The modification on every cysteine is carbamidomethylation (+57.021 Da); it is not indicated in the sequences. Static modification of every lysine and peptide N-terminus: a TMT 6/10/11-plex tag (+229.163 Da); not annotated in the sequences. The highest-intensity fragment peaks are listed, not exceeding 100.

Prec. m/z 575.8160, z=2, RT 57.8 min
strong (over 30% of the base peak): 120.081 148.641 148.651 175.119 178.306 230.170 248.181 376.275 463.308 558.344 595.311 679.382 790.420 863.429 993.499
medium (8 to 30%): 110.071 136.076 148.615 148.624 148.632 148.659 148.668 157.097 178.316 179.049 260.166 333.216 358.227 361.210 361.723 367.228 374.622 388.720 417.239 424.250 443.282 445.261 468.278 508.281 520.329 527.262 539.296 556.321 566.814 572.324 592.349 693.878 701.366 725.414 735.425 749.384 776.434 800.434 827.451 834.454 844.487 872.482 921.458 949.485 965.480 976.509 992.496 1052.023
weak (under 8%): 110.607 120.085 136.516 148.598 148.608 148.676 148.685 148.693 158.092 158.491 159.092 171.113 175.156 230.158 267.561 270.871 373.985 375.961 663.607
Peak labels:
ion	m/z
y1	175.119
y5	556.321
y7	790.420
b1	361.210
b2	508.281
b3	595.311
b5	749.384
b6	863.429
b7	976.509
y1-NH3	158.092
y5-NH3	539.296
a1	333.216
precursor-H2O²⁺	566.814
Imm-F	120.081
cleaved tag	230.170
Putative peptide: MFSPGNLR
Confidence in the match: very likely, 95%
PTMs: only the fixed ones
Elemental formula: C48[13C]4H84N13[15N]O13S
Calculated mass: 1149.6168 Da
Precursor error: +0.6 ppm
Explained intensity: 28%
Bonds covered: 6 of 7
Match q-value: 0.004
Precursor neutral mass: 1149.617 Da
Order not fixed by the main ion series: P4-G5

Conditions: The sample originates from Arabidopsis thaliana. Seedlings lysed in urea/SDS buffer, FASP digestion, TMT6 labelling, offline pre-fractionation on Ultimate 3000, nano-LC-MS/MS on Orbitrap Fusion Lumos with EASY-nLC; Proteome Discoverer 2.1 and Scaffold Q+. Sample details: strain: Col-4; material: seedlings; genotype: wild type; medium: half-strength Murashige and Skoog, 1% sucrose, agar; fraction: 5. The enzyme used for digestion was trypsin. The instrument in this experiment was Orbitrap Fusion Lumos; ions were fragmented by HCD.